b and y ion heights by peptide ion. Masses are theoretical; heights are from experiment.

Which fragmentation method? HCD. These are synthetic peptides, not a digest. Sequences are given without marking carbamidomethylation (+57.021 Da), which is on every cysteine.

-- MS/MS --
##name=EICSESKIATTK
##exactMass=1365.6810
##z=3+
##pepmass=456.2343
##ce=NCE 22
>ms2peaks
147.113[2] y1
210.626[1] y4++
243.134[2] b2
248.160[2] y2
267.168[1] y5++
331.216[1] y6++
349.208[4] y3
374.732[11] y7++
420.245[8] y4
439.253[7] y8++
482.769[84] y9++
533.329[4] y5
562.784[100] y10++
610.795[1] b11++
619.326[2] y11++
748.456[1] y7

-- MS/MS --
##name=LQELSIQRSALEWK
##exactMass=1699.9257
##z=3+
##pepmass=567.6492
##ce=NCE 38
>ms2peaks
147.113[53] y1
242.150[49] b2
333.192[100] y2
371.193[13] b3
462.235[10] y3
509.277[8] y8++
565.819[8] y9++
575.319[6] y4
609.336[27] y10++
646.356[3] y5
665.878[22] y11++
730.399[29] y12++
733.388[5] y6
794.428[7] y13++
889.489[8] y7
1017.548[12] y8
1126.621[5] b10
1130.632[7] y9
1217.664[18] y10
1330.748[5] y11

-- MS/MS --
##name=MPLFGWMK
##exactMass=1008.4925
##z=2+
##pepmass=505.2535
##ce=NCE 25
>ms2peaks
147.113[4] y1
229.101[6] b2
278.153[2] y2
342.185[9] b3
391.207[2] y6++
439.733[100] y7++
464.233[1] y3
489.253[2] b4
521.254[11] y4
668.323[24] y5
732.354[3] b6
781.407[28] y6
863.394[1] b7
878.459[60] y7

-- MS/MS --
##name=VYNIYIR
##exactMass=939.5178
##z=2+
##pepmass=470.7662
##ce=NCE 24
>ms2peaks
175.119[4] y1
263.139[22] b2
282.679[1] y4++
288.203[4] y2
339.700[1] y5++
377.182[12] b3
421.232[3] y6++
451.266[23] y3
490.266[1] b4
564.350[17] y4
653.329[1] b5
678.393[100] y5
766.413[1] b6
841.457[24] y6

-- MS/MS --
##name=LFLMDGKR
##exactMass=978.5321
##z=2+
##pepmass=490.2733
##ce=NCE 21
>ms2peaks
175.119[5] y1
261.160[66] b2
303.655[1] y5++
360.197[45] y6++
360.235[6] y3
374.244[19] b3
433.731[42] y7++
475.262[21] y4
505.284[2] b4
606.303[52] y5
620.311[2] b5
719.387[100] y6
805.428[2] b7
866.455[11] y7

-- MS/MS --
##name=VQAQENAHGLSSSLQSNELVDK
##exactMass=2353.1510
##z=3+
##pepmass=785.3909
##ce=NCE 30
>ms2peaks
147.113[13] y1
228.134[100] b2
262.140[34] y2
299.171[21] b3
361.208[21] y3
427.230[2] b4
439.709[1] b8++
466.738[3] y8++
468.220[2] b9++
474.292[13] y4
523.280[3] y9++
524.762[3] b10++
556.273[2] b5
568.278[1] b11++
603.335[5] y5
653.828[2] y12++
655.310[8] b13++
670.315[1] b6
717.378[8] y6
804.410[29] y7
842.929[3] y16++
878.411[2] b8
899.950[6] y17++
932.468[20] y8
940.940[1] b18++
964.471[9] y18++
1028.501[7] y19++
1045.552[8] y9
1047.016[5] b20++
1048.517[4] b10
1064.019[67] y20++
1128.049[3] y21++
1132.584[8] y10
1135.549[2] b11
1219.616[6] y11
1222.581[1] b12
1306.649[13] y12
1309.613[1] b13
1419.733[2] y13
1422.697[1] b14
1476.754[11] y14
1613.813[6] y15

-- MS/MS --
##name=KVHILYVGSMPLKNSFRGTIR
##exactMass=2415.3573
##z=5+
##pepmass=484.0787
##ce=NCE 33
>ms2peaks
175.119[44] y1
228.171[3] b2
239.660[4] b4++
288.203[13] y2
296.202[6] b5++
365.230[21] b3
377.734[3] b6++
409.230[2] b11+++
418.741[3] y7++
430.254[31] y11+++
473.934[5] y12+++
475.762[11] y8++
478.314[28] b4
499.295[5] b9++
502.945[3] y13+++
521.952[37] y14+++
539.809[25] y9++
554.975[20] y15+++
591.398[6] b5
596.352[19] y10++
609.330[5] y16+++
644.878[100] y11++
647.024[2] y17+++
710.394[8] b19+++
710.398[8] y12++
753.914[8] y13++
782.425[49] y14++
831.959[10] y15++

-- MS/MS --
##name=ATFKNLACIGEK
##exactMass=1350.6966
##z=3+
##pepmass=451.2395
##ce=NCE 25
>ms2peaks
147.113[8] y1
173.092[23] b2
223.634[2] y4++
276.155[3] y2
281.653[1] b5++
303.649[12] y5++
320.160[1] b3
333.177[36] y3
338.195[6] b6++
339.168[3] y6++
373.713[4] b7++
395.710[1] y7++
446.261[33] y4
448.255[5] b4
453.729[1] b8++
516.779[19] y9++
562.298[19] b5
590.313[77] y10++
606.292[100] y5
640.837[30] y11++
675.382[39] b6
677.329[27] y6
746.420[12] b7
790.413[7] y7
904.456[25] y8
906.450[6] b8
1032.551[2] y9

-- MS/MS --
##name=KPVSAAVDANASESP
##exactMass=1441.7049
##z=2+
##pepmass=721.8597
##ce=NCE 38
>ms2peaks
116.071[100] y1
203.103[74] y2
226.155[7] b2
325.223[17] b3
327.203[2] b7++
384.716[8] b8++
412.255[7] b4
420.235[4] b9++
477.256[8] b10++
483.293[12] b5
512.775[9] b11++
554.330[27] b6
653.398[29] b7
768.425[35] b8
839.462[26] b9
953.505[17] b10
1024.542[9] b11
1111.574[3] b12
1240.617[2] b13

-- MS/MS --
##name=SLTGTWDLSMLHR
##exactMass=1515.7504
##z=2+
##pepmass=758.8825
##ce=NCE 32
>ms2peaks
175.119[47] y1
201.123[73] b2
302.171[15] b3
312.178[34] y2
359.193[4] b4
425.262[21] y3
436.226[2] y7++
460.240[7] b5
529.266[10] y8++
556.302[22] y4
579.790[9] y9++
608.301[16] y10++
643.334[77] y5
646.320[4] b6
658.824[23] y11++
715.366[4] y12++
756.419[81] y6
761.346[5] b7
871.445[100] y7
1057.525[92] y8
1158.572[30] y9
1215.594[64] y10
1316.642[46] y11

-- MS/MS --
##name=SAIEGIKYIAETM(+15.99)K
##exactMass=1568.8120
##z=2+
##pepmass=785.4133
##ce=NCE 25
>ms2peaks
147.113[29] y1
159.076[16] b2
272.160[49] b3
294.148[41] y2
395.196[85] y3
401.203[35] b4
458.225[59] b5
500.263[4] y8++
523.798[3] b10++
524.238[33] y4
571.309[63] b6
585.315[47] y10++
588.319[5] b11++
595.276[62] y5
638.843[8] b12++
649.837[76] y11++
699.404[12] b7
706.379[94] y12++
708.360[40] y6
712.361[6] b13++
741.897[12] y13++
862.467[38] b8
871.423[93] y7
975.551[54] b9
999.518[100] y8
1046.588[27] b10
1112.602[16] y9
1169.623[66] y10
1175.631[49] b11
1276.678[18] b12
1298.666[37] y11
1411.750[4] y12
1423.714[17] b13

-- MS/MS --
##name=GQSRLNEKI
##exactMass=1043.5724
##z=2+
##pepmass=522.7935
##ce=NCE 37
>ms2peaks
132.102[10] y1
186.087[27] b2
260.197[23] y2
389.239[2] y3
393.199[2] b7++
429.220[25] b4
457.246[5] b8++
542.305[10] b5
656.347[60] b6
772.468[3] y6
785.390[100] b7
859.500[18] y7
913.485[24] b8

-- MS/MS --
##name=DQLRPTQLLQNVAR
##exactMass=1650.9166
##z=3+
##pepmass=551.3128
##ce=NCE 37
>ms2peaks
175.119[25] y1
230.137[1] y4++
244.093[28] b2
246.156[14] y2
257.143[1] b4++
294.167[1] y5++
345.224[11] y3
350.709[1] y6++
356.193[6] b6++
357.177[3] b3
420.222[9] b7++
459.267[45] y4
476.764[8] b8++
513.278[16] b4
533.306[1] b9++
587.326[100] y5
610.331[1] b5
648.381[10] y11++
700.410[48] y6
704.923[29] y12++
711.378[12] b6
813.494[18] y7
839.437[44] b7
941.553[2] y8
952.521[24] b8
1042.600[1] y9
1065.605[4] b9
1139.653[4] y10
1193.664[1] b10

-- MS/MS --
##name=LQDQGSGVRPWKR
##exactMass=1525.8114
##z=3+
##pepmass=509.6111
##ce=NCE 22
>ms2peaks
175.119[3] y1
242.150[22] b2
357.177[4] b3
449.772[1] y7++
471.244[1] b9++
485.235[2] b4
493.288[1] y8++
521.799[7] y9++
585.828[11] y10++
643.342[100] y11++
676.857[1] b12++
707.371[16] y12++